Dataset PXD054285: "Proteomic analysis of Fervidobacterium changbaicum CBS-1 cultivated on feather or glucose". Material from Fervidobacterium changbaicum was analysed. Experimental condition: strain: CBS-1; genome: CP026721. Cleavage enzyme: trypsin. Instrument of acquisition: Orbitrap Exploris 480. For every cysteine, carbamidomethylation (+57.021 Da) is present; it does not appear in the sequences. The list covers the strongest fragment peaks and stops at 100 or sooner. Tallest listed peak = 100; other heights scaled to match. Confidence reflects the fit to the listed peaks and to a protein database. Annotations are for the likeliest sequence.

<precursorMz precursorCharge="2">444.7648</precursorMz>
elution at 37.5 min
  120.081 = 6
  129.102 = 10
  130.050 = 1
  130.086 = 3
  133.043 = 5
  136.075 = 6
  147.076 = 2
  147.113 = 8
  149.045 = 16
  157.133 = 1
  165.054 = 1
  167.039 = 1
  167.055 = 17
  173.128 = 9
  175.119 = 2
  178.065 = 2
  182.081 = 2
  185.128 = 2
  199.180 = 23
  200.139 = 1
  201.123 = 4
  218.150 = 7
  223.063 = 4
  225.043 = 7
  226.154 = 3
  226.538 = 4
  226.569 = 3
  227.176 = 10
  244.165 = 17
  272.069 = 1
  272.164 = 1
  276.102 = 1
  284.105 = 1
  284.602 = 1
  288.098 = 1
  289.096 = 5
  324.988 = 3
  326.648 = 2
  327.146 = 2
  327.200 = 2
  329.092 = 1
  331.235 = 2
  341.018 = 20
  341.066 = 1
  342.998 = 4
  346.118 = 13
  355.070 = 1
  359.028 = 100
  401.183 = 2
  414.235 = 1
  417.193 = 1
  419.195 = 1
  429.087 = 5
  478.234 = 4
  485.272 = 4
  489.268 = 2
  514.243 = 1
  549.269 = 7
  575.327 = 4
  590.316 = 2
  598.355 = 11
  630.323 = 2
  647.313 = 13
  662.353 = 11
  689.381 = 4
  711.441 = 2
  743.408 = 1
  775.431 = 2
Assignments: 129.102 is y1-H2O, 130.086 is y1-NH3, 147.113 is y1, 199.180 is a2, 226.154 is y2-H2O, 227.176 is b2, 244.165 is y2, 327.200 is y3-CH4SO, 414.235 is y4-CH4SO, 419.195 is internal-LASM(+15.99), 478.234 is y4, 485.272 is y5-CH4SO, 549.269 is y5, 598.355 is y6-CH4SO, 662.353 is y6, 711.441 is y7-CH4SO, 775.431 is y7
Proposed peptide: LLLASM(+15.99)PK
Confidence in the match: 99%
Alternatives: none found
Formula: C40H73N9O11S | Monoisotopic mass: 887.5150 Da | Precursor mass error: +0.0 ppm | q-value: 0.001 | Protein: IMP cyclohydrolase (CBS1_04930, A0ABX5QRN1) | Position in protein: 359-366